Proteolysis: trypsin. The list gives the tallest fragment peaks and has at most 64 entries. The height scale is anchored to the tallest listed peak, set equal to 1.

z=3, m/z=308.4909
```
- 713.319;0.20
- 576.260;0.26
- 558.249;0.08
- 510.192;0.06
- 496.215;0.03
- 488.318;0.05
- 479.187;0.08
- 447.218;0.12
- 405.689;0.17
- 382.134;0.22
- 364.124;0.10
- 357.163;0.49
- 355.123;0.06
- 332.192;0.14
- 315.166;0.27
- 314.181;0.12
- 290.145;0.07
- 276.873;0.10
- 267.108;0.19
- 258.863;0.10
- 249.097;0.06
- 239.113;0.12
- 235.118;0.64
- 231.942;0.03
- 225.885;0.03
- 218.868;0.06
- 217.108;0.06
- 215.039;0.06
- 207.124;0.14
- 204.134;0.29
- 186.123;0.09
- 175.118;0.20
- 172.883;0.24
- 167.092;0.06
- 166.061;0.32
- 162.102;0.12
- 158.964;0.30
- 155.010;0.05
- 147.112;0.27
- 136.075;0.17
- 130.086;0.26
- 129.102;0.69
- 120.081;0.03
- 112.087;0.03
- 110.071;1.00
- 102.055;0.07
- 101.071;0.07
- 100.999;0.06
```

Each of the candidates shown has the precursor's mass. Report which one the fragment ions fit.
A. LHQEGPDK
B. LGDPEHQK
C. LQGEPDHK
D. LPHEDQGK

Best fit: D
How many b and y ions match? 2 for A, 2 for B, 2 for C and 8 for D.

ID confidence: 99%
Interpreted peaks: imm(Q) at 101.071; imm(E) at 102.055; imm(H) at 110.071; y1-H2O at 129.102; y1-NH3 at 130.086; y1 at 147.112; y2-H2O at 186.123; y2 at 204.134; internal-PH-CO at 207.124; internal-PH at 235.118; internal-HE-CO at 239.113; internal-HE-H2O at 249.097; internal-HE at 267.108; y3-H2O at 314.181; y3-NH3 at 315.166; y3 at 332.192; y6++ at 357.163; internal-HED-H2O at 364.124; internal-HED at 382.134; y7++ at 405.689; y4 at 447.218; internal-PHED at 479.187; internal-HEDQ at 510.192; y5-H2O at 558.249; y5 at 576.260; y6 at 713.319